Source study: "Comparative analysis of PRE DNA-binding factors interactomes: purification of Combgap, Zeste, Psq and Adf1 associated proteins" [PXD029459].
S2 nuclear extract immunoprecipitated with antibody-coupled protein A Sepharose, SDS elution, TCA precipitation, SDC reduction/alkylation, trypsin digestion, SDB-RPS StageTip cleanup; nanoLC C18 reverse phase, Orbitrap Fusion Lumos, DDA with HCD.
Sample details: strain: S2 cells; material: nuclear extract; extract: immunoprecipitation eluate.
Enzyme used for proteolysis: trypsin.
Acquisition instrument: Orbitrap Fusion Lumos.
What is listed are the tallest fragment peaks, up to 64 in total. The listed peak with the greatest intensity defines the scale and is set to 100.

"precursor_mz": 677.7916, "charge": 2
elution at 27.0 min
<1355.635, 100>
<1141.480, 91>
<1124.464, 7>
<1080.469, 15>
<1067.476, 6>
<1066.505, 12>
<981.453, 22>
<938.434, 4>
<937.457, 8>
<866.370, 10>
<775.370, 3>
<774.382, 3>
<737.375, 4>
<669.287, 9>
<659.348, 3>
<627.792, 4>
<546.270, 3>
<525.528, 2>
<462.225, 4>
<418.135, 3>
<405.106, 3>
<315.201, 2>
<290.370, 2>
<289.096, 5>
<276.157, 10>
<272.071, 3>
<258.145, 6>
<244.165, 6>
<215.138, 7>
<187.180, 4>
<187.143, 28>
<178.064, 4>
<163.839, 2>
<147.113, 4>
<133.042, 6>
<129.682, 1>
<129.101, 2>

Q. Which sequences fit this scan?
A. C[Carbamidomethyl]QEYDLC[Carbamidomethyl]AAPK
Match confidence: almost certain
Other candidates: nothing close

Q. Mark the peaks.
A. y1-H2O (129.101), a1 (133.042), y1 (147.113), y2 (244.165), b2-NH3 (272.071), b2 (289.096), y3 (315.201), b3 (418.135), y5 (546.270), y6 (659.348), precursor-NH3 2+ (669.287), y7 (774.382), y8 (937.457), y9 (1066.505)

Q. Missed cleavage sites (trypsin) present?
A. None present.

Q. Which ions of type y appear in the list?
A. y1, y2, y3, y5, y6, y7, y8 and y9.

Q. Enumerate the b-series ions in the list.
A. b2 and b3.

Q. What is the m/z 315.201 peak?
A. The peak at m/z 315.201 belongs to y3, i.e. the last 3 residues (APK), charge 1+.